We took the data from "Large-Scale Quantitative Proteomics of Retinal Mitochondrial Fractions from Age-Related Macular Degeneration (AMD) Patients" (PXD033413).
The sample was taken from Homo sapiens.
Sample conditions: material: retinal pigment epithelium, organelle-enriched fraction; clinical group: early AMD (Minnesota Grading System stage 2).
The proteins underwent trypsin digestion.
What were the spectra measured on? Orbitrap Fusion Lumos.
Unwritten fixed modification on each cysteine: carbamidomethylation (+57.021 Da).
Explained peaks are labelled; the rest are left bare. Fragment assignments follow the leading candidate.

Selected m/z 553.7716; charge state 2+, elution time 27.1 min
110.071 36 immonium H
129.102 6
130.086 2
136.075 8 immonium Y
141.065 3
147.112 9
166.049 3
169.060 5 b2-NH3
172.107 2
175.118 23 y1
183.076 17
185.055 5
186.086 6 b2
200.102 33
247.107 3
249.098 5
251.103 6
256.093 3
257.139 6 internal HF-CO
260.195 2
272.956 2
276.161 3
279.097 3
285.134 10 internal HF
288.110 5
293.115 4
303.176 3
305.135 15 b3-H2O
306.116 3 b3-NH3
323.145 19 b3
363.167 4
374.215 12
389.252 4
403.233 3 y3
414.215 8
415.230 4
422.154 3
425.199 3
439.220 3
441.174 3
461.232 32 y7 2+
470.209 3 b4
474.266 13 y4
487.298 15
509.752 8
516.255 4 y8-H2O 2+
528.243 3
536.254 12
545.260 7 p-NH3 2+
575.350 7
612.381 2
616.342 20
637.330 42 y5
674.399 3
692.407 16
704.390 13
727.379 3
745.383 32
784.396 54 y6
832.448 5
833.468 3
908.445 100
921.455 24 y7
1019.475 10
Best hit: GQHFYAVER - confident, 99%
Modifications: none
Formula: C50H71N15O14
Monoisotopic mass: 1105.5305 Da
Precursor mass error: -1.7 ppm
Matched intensity: 43%
Cleavages seen: 6 of 8
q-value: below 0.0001
From protein: Thyroid receptor-interacting protein 6 (TRIP6, Q15654)
Location: 316-324
Neutral mass: 1105.529 Da
Order taken from the database: G1-Q2, V7-E8
Further peaks fit a co-eluting peptide: AQYEEIAQR, charge 2, m/z 554.27; its peaks: b2 200.102, y2 303.176, b3 363.167, y3 374.215, y4 487.298, y5 616.342, y6 745.383, y7 908.445